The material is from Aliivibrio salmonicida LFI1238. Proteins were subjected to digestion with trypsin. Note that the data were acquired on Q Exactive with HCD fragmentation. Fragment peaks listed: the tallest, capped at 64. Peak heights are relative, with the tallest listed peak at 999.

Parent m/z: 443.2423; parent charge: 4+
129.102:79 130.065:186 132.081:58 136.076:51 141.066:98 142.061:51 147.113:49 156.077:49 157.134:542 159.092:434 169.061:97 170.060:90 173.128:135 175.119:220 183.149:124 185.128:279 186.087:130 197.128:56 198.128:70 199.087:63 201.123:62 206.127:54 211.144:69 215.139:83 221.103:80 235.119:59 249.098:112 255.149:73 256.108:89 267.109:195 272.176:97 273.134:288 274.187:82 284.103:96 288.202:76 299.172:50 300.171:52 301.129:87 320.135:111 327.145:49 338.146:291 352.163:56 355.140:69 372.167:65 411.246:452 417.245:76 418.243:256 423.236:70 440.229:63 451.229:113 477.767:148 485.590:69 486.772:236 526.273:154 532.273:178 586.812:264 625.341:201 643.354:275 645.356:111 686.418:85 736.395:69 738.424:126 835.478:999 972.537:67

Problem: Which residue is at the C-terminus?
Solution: Arginine [R].

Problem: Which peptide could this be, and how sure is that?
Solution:
  IANWLAEHPLVDHVR [99%]

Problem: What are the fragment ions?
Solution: y7 835.478, a2 157.134, y3 411.246, W immonium 159.092, internal AEH 338.146, internal NW-CO 273.134, b2 185.128, y11(2+) 643.354, y10(2+) 586.812, y7(2+) 418.243, y8(2+) 486.772, y1 175.119, y5 625.341, internal EH 267.109, y4 526.273, y8-H2O(2+) 477.767, internal AN 186.087, y6 738.424, internal PL-CO 183.149, internal LAEH 451.229, internal EH-H2O 249.098, internal AEH-H2O 320.135, internal WL-CO 272.176, internal NW 301.129, y2 274.187, y12(2+) 736.395, internal PL 211.144, y8 972.537, internal ANW 372.167, internal HP 235.119, internal VDH 352.163, y3(2+) 206.127, internal WL 300.171, b3 299.172